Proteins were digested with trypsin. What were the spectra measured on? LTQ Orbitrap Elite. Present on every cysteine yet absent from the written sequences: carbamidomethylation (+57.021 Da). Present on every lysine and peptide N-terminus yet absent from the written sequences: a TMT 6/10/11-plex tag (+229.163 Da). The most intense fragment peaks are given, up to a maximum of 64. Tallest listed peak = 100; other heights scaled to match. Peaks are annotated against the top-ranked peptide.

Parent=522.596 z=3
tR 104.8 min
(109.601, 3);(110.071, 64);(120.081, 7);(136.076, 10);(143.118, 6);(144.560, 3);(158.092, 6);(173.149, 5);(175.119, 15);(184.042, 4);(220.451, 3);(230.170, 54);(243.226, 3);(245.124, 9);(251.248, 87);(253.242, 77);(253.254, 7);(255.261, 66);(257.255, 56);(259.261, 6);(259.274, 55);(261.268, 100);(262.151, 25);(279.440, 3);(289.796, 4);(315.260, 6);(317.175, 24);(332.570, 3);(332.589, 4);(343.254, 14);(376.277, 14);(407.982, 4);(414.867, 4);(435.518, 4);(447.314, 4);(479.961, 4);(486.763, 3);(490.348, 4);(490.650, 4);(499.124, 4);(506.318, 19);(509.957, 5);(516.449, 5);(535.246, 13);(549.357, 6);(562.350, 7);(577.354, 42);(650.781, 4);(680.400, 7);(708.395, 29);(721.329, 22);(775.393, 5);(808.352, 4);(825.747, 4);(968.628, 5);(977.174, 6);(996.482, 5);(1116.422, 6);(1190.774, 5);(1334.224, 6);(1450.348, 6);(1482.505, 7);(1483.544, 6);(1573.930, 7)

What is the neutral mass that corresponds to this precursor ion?
The value is 1564.766 Da, the product of (m/z − 1.00728) and 3.

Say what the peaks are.
y_1 +R = 175.119, y_2 +S = 262.151, y_5 +ASD = 535.246, y_6 +W = 721.329, b_1 +I = 343.254, b_2 +Y = 506.318, b_3 +A = 577.354, b_4 +M = 708.395, y_1-NH3 = 158.092, y_2-NH3 = 245.124, a_1 = 315.260, a_3 = 549.357, a_4 = 680.400, immonium H = 110.071, immonium Y = 136.076, whole tag = 230.170

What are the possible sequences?
IYAMHWASDSR
Chance of being right: 0.99

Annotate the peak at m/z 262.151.
Ion: y_2. m/z: 262.151. Corresponds to the last 2 residues (SR), charge 1+.

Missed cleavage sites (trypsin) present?
Missed sites: 0.